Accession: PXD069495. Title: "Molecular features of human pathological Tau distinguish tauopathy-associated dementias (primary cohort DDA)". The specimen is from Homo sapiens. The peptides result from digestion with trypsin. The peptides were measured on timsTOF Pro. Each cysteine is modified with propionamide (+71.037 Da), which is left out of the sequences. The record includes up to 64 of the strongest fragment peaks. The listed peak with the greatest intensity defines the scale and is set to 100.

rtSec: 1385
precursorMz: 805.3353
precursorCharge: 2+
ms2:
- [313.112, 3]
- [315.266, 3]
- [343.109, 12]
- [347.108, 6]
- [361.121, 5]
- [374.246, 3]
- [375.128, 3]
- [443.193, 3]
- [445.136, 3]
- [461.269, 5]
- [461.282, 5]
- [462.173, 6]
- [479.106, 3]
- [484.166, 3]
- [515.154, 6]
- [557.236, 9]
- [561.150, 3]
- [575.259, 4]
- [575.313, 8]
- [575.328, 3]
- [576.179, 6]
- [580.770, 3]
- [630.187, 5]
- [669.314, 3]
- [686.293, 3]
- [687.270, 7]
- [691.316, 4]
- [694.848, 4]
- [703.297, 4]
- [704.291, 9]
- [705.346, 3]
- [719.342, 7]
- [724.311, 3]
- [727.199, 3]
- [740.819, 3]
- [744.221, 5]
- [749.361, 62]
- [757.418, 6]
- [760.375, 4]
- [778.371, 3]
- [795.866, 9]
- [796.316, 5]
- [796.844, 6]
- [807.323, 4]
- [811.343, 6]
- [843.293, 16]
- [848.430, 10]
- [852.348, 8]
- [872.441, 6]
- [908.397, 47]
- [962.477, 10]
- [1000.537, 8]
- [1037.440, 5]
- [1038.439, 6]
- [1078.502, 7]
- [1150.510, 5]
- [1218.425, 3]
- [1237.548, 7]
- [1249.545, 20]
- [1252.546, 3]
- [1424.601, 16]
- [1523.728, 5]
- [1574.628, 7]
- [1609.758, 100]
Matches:
- EGCGDDNVCNSNLK, probability 0.99
Elemental formula: C61H100N20O27S2
Monoisotopic mass: 1608.6508 Da
Precursor error: +3.2 ppm
Matched intensity: 32%
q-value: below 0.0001
Order not shown by the fragments: G2-C3, G4-D6, N12-K14
Marked peaks: [(343.11, "b3-H2O"), (361.12, "b3"), (374.25, "y3"), (461.27, "y4"), (515.15, "b5-H2O"), (575.31, "y5"), (630.19, "b6-H2O"), (703.30, "y12-H2O++"), (740.82, "y13++"), (744.22, "b7-H2O"), (749.36, "y6"), (796.32, "precursor-H2O++"), (843.29, "b8-H2O"), (848.43, "y7"), (962.48, "y8"), (1218.43, "b11-H2O"), (1249.55, "y11")]